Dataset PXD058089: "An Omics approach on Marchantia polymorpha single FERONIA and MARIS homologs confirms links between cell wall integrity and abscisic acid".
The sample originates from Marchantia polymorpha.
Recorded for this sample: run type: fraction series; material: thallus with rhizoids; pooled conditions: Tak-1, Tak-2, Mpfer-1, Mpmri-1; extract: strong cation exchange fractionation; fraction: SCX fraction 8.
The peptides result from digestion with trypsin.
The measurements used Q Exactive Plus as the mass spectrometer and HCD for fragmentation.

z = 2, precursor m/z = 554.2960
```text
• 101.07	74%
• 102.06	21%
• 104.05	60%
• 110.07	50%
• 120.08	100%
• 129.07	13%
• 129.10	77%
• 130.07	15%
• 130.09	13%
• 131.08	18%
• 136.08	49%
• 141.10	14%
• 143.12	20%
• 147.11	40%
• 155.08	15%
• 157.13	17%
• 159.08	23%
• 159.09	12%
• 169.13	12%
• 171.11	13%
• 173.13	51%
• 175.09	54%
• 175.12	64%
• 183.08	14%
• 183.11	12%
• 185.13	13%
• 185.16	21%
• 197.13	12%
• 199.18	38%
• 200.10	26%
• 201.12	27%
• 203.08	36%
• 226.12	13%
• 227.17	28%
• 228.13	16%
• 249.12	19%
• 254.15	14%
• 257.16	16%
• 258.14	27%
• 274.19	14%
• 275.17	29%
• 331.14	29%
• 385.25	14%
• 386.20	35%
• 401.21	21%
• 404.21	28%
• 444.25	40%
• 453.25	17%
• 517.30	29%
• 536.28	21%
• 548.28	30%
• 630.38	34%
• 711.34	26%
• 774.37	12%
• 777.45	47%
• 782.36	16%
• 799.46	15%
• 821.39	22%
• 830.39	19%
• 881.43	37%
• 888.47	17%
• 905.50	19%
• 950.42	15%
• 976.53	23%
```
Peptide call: MAQFIIEQK, probability 50%; else MAQFLIEQK, probability 50%
These differ only by I and L, which have the same mass.
Observed mass: 1106.577 Da
Labelled peaks (best match):
101.07,immonium Q
102.06,immonium E
104.05,immonium M
120.08,immonium F
129.10,y1-H2O
130.09,y1-NH3
147.11,y1
175.09,a2
203.08,b2
257.16,y2-H2O
258.14,y2-NH3
275.17,y2
331.14,b3
386.20,y3-H2O
404.21,y3
444.25,y7-H2O^2
517.30,y4
630.38,y5
777.45,y6
888.47,y7-NH3
905.50,y7